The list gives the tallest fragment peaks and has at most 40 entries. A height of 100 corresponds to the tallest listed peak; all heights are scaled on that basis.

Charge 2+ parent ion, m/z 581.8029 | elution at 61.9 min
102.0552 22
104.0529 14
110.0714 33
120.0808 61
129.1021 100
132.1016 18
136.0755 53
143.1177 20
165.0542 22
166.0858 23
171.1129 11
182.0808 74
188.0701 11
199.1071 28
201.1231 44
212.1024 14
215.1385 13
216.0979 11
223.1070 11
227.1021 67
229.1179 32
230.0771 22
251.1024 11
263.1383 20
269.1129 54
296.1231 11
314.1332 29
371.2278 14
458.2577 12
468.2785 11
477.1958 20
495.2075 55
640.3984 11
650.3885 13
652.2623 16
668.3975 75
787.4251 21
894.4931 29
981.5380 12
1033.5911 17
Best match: KELSPLPESY
Match probability: 99%
PTMs: none | Chemical formula: C53H83N11O18 | Calculated mass: 1161.5918 Da | Mass error: -0.4 ppm | Explained intensity: 43% | Backbone bonds with an ion: 5 of 9 | Source protein: Acyl-coenzyme A diphosphatase FITM2 (FITM2, Q8N6M3) | Protein positions: 39-48 | Measured neutral mass: 1161.591 Da | Order not fixed by the main ion series: K1-L3, P5-L6, P7-E8
Matched peaks: 102.0552 = E immonium | 136.0755 = Y immonium | 182.0808 = y1 | 251.1024 = y2-H2O | 269.1129 = y2 | 296.1231 = int(PES-H2O) | 314.1332 = int(PES) | 371.2278 = b3 | 458.2577 = b4 | 477.1958 = y4-H2O | 495.2075 = y4 | 640.3984 = a6 | 650.3885 = b6-H2O | 668.3975 = b6 | 894.4931 = b8

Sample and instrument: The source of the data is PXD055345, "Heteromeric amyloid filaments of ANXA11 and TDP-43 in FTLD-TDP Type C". The material is from Homo sapiens. Sarkosyl-insoluble filaments, HFIP disassembly, urea, reduction/alkylation, chymotrypsin digestion, STAGE-tip fractionation (5-60% MeCN), nanoLC C18, Q Exactive Plus, DDA top15. Sample conditions: material: prefrontal cortex, sarkosyl-insoluble filament extract; clinical group: FTLD-TDP type C; extract: sarkosyl-insoluble, chymotrypsin digest; fraction: 1. Proteins were cut into peptides with chymotrypsin. Precursors were fragmented using HCD; instrument: Q Exactive Plus.